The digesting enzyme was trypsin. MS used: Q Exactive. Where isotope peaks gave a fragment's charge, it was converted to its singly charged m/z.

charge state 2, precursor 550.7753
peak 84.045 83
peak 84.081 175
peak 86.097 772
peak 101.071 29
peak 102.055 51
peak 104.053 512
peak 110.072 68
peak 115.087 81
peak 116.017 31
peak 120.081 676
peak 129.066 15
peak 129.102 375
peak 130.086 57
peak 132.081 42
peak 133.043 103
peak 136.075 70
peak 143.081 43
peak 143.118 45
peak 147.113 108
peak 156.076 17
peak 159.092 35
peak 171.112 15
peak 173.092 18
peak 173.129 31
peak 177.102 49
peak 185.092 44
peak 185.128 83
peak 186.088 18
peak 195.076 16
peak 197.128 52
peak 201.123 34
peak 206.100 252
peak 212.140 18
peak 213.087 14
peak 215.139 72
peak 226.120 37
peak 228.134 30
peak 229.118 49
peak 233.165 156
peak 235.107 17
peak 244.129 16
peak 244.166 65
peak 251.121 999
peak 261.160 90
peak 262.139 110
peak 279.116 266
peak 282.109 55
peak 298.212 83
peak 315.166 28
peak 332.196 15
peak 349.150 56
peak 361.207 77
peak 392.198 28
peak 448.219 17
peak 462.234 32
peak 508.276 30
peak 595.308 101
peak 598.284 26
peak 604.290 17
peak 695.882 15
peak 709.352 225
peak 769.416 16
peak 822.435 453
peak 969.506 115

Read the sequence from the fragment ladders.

The precursor at m/z 550.7753, charge 2+, has a neutral mass of 1099.536 Da.

y series, read from the C-terminus, starting from water plus a proton (19.018):
y1 147.113: +128.095 = K
y2 262.139: +115.026 = D
y3 361.207: +99.068 = V
y4 508.276: +147.069 = F
y5 595.308: +87.032 = S
y6 709.352: +114.044 = N
y7 822.435: +113.083 = L/I
y8 969.506: +147.071 = F
MH+ - last y ion: 131.04 = M

From the N-terminus, the b series, with one proton (1.007) as its origin:
b2 279.116: +278.109 = a mass that would fit D + Y, or F + M
b3 392.198: +113.082 = L/I

The peptide that matches is MFLNSFVDK, with a calculated mass of 1099.537 Da. Telling L from I takes more than these masses.

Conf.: confident, 99%
Ion assignments: 84.08 -> imm K-NH3 | 86.10 -> imm L/I | 104.05 -> imm M | 120.08 -> imm F | 129.10 -> y1-H2O | 130.09 -> y1-NH3 | 147.11 -> y1 | 228.13 -> LN internal | 233.17 -> FL-CO internal | 235.11 -> SF internal | 244.13 -> y2-H2O | 251.12 -> a2 | 261.16 -> FL internal | 262.14 -> y2 | 279.12 -> b2 | 315.17 -> LNS internal | 349.15 -> NSF internal | 361.21 -> y3 | 392.20 -> b3 | 448.22 -> NSFV internal | 462.23 -> FLNS internal | 508.28 -> y4 | 595.31 -> y5 | 709.35 -> y6 | 822.44 -> y7 | 969.51 -> y8